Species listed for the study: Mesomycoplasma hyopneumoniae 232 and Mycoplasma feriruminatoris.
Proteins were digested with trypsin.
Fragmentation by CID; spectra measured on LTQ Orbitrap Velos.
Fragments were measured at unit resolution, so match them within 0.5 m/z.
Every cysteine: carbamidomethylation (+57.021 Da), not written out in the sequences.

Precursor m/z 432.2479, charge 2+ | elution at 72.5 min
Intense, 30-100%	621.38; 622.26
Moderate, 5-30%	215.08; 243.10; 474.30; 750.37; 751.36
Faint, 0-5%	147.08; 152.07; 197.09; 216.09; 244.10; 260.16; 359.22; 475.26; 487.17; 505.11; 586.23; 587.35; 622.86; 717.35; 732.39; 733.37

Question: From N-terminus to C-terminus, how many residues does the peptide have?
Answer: Residues: 7.

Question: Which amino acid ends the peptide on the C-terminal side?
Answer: Lysine [K].

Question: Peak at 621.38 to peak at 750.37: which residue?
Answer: Gap of 128.99 observed, consistent with residue mass 129.04 for glutamate (E).

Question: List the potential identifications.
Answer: LEFDLVK [firm]

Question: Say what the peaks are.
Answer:
147.08 → y1
215.08 → a2
243.10 → b2
359.22 → y3
474.30 → y4
475.26 → y4 iso1
487.17 → b4-H2O
621.38 → y5
622.26 → y5 iso1
717.35 → b6
732.39 → y6-H2O
750.37 → y6
751.36 → y6 iso1